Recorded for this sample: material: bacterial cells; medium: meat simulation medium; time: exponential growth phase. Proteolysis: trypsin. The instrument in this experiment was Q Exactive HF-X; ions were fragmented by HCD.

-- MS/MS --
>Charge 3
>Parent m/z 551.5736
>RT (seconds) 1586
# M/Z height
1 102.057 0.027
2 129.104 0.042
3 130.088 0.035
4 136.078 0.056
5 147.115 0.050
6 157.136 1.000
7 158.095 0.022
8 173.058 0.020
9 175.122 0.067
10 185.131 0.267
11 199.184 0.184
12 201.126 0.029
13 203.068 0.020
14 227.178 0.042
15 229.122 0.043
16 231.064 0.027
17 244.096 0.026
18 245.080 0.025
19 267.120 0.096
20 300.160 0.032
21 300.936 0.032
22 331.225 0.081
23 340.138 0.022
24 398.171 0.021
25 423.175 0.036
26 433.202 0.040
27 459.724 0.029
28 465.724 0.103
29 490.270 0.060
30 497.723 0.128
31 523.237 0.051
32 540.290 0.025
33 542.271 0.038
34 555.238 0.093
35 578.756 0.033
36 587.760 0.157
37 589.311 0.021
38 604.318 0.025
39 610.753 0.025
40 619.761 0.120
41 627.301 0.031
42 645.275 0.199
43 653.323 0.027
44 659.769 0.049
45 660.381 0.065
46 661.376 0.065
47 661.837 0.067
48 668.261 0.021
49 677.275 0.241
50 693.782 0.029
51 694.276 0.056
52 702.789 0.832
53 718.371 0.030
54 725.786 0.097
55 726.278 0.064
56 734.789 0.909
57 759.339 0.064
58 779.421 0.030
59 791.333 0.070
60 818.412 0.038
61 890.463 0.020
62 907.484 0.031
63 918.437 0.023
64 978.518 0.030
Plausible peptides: {"ALDDEDEM[+15.9949]EEERR": "90%"}
PTMs: oxidation on M8; Calculated mass: 1651.6632 Da; Bonds covered: 10 of 12; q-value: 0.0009; Source protein: ATP-dependent DNA helicase (pcrA, A0A2X0S2N2); Taxon: Brochothrix thermosphacta; Order not fixed by the main ion series: M8-E9
Peaks accounted for:
157.14	a2
734.79	y11++
702.79	y11-CH4SO++
185.13	b2
677.28	y10++
645.28	y10-CH4SO++
587.76	y9-CH4SO++
497.72	y7++
619.76	y9++
465.72	y7-CH4SO++
725.79	y11-H2O++
555.24	y8++
331.23	y2
791.33	y12++
175.12	y1
726.28	y11-NH3++
523.24	y8-CH4SO++
229.12	internal-LD
433.20	y6++
300.16	b3
201.13	internal-LD-CO
102.06	Imm-E
231.06	internal-DD
245.08	internal-DE
610.75	y9-H2O++
158.10	y1-NH3
589.31	y4
203.07	internal-DD-CO